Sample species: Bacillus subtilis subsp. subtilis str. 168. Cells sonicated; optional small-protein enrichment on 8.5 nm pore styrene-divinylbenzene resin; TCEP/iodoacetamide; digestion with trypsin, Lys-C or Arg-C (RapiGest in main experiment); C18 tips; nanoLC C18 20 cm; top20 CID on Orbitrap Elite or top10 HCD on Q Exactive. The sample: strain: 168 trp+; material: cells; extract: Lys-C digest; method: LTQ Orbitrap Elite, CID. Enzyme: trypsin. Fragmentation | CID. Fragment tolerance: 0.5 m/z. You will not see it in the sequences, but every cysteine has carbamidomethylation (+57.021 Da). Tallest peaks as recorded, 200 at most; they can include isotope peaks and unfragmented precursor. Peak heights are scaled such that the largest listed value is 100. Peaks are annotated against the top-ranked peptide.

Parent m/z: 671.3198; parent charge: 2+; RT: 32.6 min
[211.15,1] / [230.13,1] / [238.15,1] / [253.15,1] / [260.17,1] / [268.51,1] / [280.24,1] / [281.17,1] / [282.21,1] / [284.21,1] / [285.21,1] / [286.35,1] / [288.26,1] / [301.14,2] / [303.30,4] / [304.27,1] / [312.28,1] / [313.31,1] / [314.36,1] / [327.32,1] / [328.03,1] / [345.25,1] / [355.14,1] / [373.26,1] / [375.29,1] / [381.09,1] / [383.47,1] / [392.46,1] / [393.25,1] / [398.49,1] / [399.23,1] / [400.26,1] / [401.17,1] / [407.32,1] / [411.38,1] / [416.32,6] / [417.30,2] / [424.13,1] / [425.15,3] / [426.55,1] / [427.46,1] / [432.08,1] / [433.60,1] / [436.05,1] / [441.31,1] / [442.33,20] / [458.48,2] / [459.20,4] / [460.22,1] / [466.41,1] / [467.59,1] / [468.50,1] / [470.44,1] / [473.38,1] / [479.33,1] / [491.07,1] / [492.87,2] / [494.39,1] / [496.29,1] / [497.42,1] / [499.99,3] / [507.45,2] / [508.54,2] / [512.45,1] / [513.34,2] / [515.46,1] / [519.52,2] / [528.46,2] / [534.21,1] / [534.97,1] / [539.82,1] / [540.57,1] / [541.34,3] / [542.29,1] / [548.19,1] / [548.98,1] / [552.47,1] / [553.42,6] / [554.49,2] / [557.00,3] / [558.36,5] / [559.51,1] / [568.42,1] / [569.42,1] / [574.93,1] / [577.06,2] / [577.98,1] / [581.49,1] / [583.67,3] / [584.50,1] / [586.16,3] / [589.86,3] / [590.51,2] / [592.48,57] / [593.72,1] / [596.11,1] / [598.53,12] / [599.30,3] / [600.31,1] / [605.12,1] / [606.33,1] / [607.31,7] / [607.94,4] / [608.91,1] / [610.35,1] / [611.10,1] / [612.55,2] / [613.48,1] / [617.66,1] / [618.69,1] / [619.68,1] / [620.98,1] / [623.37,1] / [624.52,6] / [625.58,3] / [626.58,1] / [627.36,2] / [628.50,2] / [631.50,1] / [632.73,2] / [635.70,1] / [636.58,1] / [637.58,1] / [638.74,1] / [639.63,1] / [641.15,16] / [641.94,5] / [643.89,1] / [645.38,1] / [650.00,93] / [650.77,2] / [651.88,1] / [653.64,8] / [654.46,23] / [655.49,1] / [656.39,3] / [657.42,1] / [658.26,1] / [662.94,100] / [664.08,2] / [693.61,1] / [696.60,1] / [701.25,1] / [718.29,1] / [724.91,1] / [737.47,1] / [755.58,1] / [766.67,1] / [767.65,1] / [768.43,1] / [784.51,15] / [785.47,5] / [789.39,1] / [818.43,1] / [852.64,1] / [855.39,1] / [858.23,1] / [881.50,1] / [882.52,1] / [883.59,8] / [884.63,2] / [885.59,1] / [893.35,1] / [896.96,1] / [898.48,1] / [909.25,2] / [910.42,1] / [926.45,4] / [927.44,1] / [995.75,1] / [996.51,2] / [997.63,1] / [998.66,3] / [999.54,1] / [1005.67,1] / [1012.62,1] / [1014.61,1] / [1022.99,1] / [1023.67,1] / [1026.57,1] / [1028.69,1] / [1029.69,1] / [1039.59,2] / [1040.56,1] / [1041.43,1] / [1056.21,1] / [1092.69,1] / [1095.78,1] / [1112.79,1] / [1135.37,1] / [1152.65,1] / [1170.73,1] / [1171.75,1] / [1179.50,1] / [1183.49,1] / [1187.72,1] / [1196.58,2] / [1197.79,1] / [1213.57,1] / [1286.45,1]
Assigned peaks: y2+ +RK = 303.30 | y3+ +I = 416.32 | y4+ +H = 553.42 | y5+ +A = 624.52 | y6+ +C = 784.51 | y7+ +V = 883.59 | y8+ +D = 998.66 | y8++ = 499.99 | y9++ +N = 557.00 | y10++ +A = 592.48 | b4+ = 459.20 | b5+ +V = 558.36 | b8+ +CAH = 926.45 | b9+ +I = 1039.59 | b10++ +R = 598.53 | b5-NH3+ = 541.34 | y7++ or b4-NH3+ = 442.33 | y3+ isotope = 417.30 | b4+ isotope = 460.22 | b5-NH3+ isotope = 542.29 | y4+ isotope = 554.49 | b5+ isotope = 559.51 | y5+ isotope = 625.58 | y6+ isotope = 785.47 | y7+ isotope = 884.63 | b8+ isotope = 927.44 | y8+ isotope = 999.54 | b9+ isotope = 1040.56
Rank 1: (carb)-DANDVCAHIRK
Probability: 85%
PTMs: carbamylation on the N-terminus
Error: -0.4 ppm
Backbone bonds with an ion: 10 of 10
Protein's organism: Bacillus subtilis
Residues whose order the peaks leave open: none